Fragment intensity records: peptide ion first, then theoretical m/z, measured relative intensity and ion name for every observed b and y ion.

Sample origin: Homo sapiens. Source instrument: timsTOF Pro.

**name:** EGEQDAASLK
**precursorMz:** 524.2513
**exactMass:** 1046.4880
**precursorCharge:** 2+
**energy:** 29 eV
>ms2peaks
{260.197, 39} y2
{347.229, 88} y3
{418.266, 60} y4
{489.303, 95} y5
{604.330, 100} y6
{732.389, 68} y7
{918.453, 40} y9

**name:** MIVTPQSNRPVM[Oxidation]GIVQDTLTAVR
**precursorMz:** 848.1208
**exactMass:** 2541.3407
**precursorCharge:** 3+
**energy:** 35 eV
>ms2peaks
{245.132, 30} b2
{344.200, 84} b3
{445.248, 67} b4
{446.272, 100} y4
{452.248, 64} y8 2+
{501.783, 59} y9 2+
{514.271, 53} b9 2+
{542.301, 27} b5
{559.356, 49} y5
{612.332, 96} b11 2+
{660.353, 50} y12 2+
{660.404, 27} y6
{670.359, 40} b6
{714.360, 48} b13 2+
{757.391, 18} b7
{758.414, 29} y14 2+
{770.902, 69} b14 2+
{775.431, 57} y7
{820.437, 40} b15 2+
{836.464, 29} y15 2+
{893.486, 46} y16 2+
{903.489, 19} y8
{937.002, 46} y17 2+
{941.979, 41} b17 2+
{992.503, 48} b18 2+
{1001.031, 46} y18 2+
{1002.558, 27} y9
{1027.535, 33} b9
{1049.557, 70} y19 2+
{1100.081, 41} y20 2+
{1115.642, 22} y10
{1149.615, 99} y21 2+
{1206.157, 37} y22 2+

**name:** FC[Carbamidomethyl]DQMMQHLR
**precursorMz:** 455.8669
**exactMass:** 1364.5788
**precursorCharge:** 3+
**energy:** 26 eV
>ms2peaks
{288.203, 34} y2
{308.106, 46} b2
{408.204, 41} y6 2+
{425.262, 43} y3
{472.234, 48} y7 2+
{529.747, 97} y8 2+
{551.192, 100} b4
{553.320, 46} y4
{609.762, 70} y9 2+
{682.232, 42} b5
{684.361, 45} y5
{815.401, 43} y6
{943.460, 38} y7
{1058.487, 31} y8

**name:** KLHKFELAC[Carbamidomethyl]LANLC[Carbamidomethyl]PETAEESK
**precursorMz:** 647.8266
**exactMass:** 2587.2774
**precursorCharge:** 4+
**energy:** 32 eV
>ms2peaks
{234.145, 15} y2
{363.187, 32} y3
{379.245, 11} b3
{445.709, 11} y8 2+
{448.771, 21} b7 2+
{484.290, 36} b8 2+
{492.230, 20} y4
{507.340, 16} b4
{525.724, 37} y9 2+
{563.267, 9} y5
{564.305, 28} b9 2+
{620.847, 13} b10 2+
{654.409, 13} b5
{656.366, 21} b11 2+
{664.315, 46} y6
{713.387, 65} b12 2+
{769.929, 16} b13 2+
{783.451, 11} b6
{793.357, 29} y7
{849.945, 12} b14 2+
{890.410, 100} y8
{896.535, 9} b7
{967.572, 12} b8
{1050.441, 10} y9
{1127.603, 12} b9
{1240.687, 9} b10

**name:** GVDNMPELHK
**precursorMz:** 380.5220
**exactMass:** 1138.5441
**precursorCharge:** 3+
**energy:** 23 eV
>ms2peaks
{284.172, 82} y2
{312.179, 100} y5 2+
{397.256, 69} y3
{526.298, 52} y4
{623.351, 29} y5
{754.392, 50} y6